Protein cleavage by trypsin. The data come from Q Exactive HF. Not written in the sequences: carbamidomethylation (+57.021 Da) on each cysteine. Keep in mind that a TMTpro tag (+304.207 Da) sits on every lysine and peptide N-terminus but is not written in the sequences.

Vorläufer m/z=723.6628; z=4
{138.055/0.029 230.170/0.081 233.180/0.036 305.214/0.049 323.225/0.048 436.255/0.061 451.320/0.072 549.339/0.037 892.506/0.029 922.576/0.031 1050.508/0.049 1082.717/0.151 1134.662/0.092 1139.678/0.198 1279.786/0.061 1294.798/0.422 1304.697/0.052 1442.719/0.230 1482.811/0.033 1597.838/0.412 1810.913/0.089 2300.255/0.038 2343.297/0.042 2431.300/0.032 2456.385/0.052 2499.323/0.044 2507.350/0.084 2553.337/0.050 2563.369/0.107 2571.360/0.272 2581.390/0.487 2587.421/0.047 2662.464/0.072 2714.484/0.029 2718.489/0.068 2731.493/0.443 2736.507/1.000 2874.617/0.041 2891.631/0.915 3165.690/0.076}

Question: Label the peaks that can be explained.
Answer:
| m/z | ion |
|---|---|
| 2891.63 | p |
| 1294.80 | y(6) |
| 1597.84 | b(9) |
| 1082.72 | y(4) |
| 451.32 | y(1) |
| 436.26 | b(1) |
| 2456.39 | y(14) |
| 1050.51 | b(7) |
| 305.21 | whole tag |
| 2343.30 | y(13) |
| 549.34 | b(2) |
| 1482.81 | b(8) |

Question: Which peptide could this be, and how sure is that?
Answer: MLGGEEEKDPDAQKK
Confidence: 99%
Also possible: none close

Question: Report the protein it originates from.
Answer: Complexin-2 (Cplx2, P84087), residues 19 to 33.